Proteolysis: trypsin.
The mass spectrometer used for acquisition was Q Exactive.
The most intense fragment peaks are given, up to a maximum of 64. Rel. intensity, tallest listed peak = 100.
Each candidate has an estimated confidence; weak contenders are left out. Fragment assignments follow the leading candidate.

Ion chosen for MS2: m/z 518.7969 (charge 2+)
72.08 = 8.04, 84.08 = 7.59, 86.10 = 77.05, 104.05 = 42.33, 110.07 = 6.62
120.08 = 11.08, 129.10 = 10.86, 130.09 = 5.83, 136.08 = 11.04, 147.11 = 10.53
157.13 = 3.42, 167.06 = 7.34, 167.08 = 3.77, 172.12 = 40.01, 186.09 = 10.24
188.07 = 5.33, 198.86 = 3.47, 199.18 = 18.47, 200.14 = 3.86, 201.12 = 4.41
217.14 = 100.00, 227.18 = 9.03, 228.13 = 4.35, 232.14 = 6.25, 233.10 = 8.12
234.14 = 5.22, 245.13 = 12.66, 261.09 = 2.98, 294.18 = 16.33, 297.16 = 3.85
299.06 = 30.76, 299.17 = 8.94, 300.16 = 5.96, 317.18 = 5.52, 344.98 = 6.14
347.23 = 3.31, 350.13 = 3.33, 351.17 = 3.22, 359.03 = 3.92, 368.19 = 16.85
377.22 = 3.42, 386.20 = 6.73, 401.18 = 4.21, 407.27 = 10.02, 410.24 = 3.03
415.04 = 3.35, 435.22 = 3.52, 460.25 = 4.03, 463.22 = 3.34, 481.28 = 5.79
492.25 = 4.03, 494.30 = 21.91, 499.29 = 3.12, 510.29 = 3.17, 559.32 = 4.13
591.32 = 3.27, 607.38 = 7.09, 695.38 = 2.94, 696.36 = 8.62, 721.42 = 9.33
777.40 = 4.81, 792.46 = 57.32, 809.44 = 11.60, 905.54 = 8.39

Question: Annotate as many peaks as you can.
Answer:
imm. K-NH3	84.08
imm. L/I	86.10
imm. M	104.05
imm. F	120.08
y1-H2O	129.10
y1-NH3	130.09
y1	147.11
int AN	186.09
int NI-CO	200.14
int IS	201.12
a2	217.14
int NI	228.13
b2	245.13
y2	294.18
int IAN	299.17
int ANIS	386.20
y3	407.27
y4	494.30
y5	607.38
y6	721.42
y7	792.46
y8	905.54

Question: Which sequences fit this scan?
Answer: MIANISLFK (confidence 99%)
Apparently also in the isolation window: LLLADYISK (2+, m/z 518.31): b2 227.18, y2 234.14, y3 347.23, y4 510.29, y6 696.36, y7 809.44